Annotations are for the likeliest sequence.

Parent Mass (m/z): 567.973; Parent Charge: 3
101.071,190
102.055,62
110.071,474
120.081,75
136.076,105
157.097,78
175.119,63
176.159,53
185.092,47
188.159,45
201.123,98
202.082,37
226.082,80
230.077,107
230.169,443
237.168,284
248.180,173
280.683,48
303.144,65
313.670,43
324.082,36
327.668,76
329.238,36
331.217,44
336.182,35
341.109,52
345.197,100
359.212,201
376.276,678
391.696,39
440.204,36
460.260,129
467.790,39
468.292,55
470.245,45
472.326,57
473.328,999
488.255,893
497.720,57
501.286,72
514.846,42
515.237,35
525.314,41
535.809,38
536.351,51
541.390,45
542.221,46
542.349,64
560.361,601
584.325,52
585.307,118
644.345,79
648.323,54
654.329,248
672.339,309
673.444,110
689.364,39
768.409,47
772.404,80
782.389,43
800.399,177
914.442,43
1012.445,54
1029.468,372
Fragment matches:
- y2, 473.328
- b2, 488.255
- y1, 376.276
- y3, 560.361
- cleaved tag, 230.169
- b7, 1029.468
- b4, 672.339
- y2²⁺, 237.168
- b4-H2O, 654.329
- b1, 359.212
- Q immonium, 101.071
- b5, 800.399
- a2, 460.260
- b3, 585.307
- y4, 673.444
- internal ND, 230.077
- internal IS, 201.123
- a5, 772.404
- a4, 644.345
- internal PS-CO, 157.097
- y3-H2O, 542.349
- E immonium, 102.055
- b7-NH3, 1012.445
- y3²⁺, 280.683
- internal PS, 185.092
- internal PSQND, 542.221
- b2-H2O, 470.245
- a1, 331.217
- b6, 914.442
- b5-H2O, 782.389
- internal ND-CO, 202.082
Possible identities:
1) [TMT6plex]-EEPSQNDISPK[TMT6plex], 0.99
Modifications: a TMT 6/10/11-plex tag on the N-terminus and a TMT 6/10/11-plex tag on K11 | Chemical formula: C67[13C]8H122N16[15N]2O26 | Theoretical neutral mass: 1700.8987 Da | Matched intensity: 74% | Backbone bonds with an ion: 10 of 10 | From protein: Nucleolar RNA helicase 2 (DDX21, Q9NR30) | Location: 81-91 | Protein's organism: Homo sapiens | Order not shown by the fragments: none

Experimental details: The specimen is from Homo sapiens. Proteins were cut into peptides with trypsin. Fragmentation was carried out by HCD, with Q Exactive as the instrument.